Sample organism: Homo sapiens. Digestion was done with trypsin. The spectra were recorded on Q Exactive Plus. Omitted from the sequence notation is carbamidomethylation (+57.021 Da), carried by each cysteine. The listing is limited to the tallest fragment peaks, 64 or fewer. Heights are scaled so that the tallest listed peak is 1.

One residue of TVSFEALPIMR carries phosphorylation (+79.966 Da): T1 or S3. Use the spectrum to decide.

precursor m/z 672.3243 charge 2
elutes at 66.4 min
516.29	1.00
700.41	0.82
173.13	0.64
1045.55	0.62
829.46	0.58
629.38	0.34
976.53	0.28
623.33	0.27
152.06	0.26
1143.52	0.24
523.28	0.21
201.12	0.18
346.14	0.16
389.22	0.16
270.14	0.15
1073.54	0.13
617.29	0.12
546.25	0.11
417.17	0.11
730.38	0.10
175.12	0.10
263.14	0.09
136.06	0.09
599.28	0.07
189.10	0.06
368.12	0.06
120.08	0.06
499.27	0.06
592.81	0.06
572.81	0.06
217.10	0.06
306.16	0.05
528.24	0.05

It is on S3, making the peptide TVS(ph)FEALPIMR. b2 at 201.12 and y9 at 1143.52 can be explained by S3 but not by T1.

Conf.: firm
Fragment annotation: 175.12 -> y1 +R, 306.16 -> y2 +M, 516.29 -> y4 +PI, 629.38 -> y5 +L, 700.41 -> y6 +A, 829.46 -> y7 +E, 976.53 -> y8 +F, 1143.52 -> y9 +S(ph), 201.12 -> b2 +TV, 368.12 -> b3 +S(ph), 499.27 -> y4-NH3, 1045.55 -> y9-H3PO4, 523.28 -> y9-H3PO4^2+, 572.81 -> y10-H3PO4^2+, 270.14 -> b3-H3PO4, 546.25 -> b5-H3PO4, 617.29 -> b6-H3PO4, 730.38 -> b7-H3PO4, 173.13 -> a2, 623.33 -> precursor-H3PO4^2+, 120.08 -> Imm-F